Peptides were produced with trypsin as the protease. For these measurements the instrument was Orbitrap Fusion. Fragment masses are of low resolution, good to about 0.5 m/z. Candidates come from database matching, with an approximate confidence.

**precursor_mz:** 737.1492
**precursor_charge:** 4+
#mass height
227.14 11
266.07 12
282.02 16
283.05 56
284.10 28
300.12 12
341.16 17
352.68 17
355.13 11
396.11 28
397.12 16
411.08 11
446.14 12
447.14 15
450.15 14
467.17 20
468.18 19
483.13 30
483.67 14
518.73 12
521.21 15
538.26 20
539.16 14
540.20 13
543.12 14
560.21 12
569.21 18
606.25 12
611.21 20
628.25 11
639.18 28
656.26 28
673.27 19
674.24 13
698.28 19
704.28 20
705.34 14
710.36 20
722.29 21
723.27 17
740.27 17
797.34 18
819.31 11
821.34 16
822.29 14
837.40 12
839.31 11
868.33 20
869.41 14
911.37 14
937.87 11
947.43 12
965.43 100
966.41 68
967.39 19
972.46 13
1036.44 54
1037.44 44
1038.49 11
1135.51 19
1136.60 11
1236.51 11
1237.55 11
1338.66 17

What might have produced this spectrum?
{"LLNFANPDSVPGQLAATTVAPAVETLAHK": "confident, 99%"}

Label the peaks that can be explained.
m/z 965.43: y9
m/z 966.41: y9 M+1
m/z 1036.44: y10
m/z 1037.44: y10 M+1
m/z 483.13: y9^2+
m/z 656.26: b6-NH3
m/z 284.10: y2
m/z 868.33: y8 or b8-NH3
m/z 1135.51: y11
m/z 698.28: y6
m/z 673.27: b6
m/z 468.18: y4
m/z 797.34: y7
m/z 569.21: y5
m/z 740.27: y15^2+
m/z 341.16: b3
m/z 450.15: y4-H2O
m/z 972.46: b9
m/z 518.73: y10^2+
m/z 947.43: y9-H2O
m/z 266.07: y2-H2O
m/z 355.13: y3
m/z 1236.51: y12
m/z 937.87: y19^2+
m/z 227.14: b2
m/z 1136.60: y11 M+1

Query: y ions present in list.
y2, y3, y4, y5, y6, y7, y9, y10, y11, y12, y15 and y19.

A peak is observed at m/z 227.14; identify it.
The identity of the m/z 227.14 peak is b2: the first 2 residues (LL), charge 1+.

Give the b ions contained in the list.
b2, b3, b6 and b9.

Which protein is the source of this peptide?
L-glutamate gamma-semialdehyde dehydrogenase (Tery_3446, Q10YY5), residues 98 to 126.